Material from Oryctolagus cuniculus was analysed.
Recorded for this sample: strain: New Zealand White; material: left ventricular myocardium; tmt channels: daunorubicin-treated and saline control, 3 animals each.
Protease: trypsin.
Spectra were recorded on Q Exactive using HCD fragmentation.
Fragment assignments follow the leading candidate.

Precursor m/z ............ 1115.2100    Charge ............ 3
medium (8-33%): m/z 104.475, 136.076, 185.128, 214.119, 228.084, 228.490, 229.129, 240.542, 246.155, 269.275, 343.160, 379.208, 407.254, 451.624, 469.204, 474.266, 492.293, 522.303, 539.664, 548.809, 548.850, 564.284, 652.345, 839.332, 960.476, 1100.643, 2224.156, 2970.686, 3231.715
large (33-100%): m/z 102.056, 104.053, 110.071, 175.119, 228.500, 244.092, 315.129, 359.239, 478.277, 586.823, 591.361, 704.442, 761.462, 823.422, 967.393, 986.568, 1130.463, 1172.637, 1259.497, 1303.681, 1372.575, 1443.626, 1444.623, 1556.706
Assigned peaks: y1 175.119, y2 246.155, y3 359.239, y4 474.266, y7 839.332, y9 967.393, y10 1130.463, y11 1259.497, y12 1372.575, y13 1443.626, y14 1556.706, b5 478.277, b6 591.361, b7 704.442, b8 761.462, b11 986.568, b12++ 522.303, b13 1172.637, b13++ 586.823, b14 1303.681, b14++ 652.345, b17++ 823.422, y2-NH3 229.129, int(AL) 185.128, int(VN) 214.119, int(NE) 244.092, int(NEA) 315.129, int(VNE) 343.160, int(LGAH) 379.208, immonium E 102.056, immonium M 104.053, immonium H 110.071, immonium Y 136.076, y13 iso1 1444.623
Sequences that fit:
  VLGAHILGPGAGEMVNEAALALEYGASC(mmts)EDIAR (99%)
Mods: methylthio (MMTS) blocking on C28; Formula: C143H231N39O47S3; Theoretical neutral mass: 3342.6047 Da; Bond coverage: 20 of 32; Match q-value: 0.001; Residues whose order the peaks leave open: V1-H5, P9-A11, V15-E17, G25-A26, S27-E29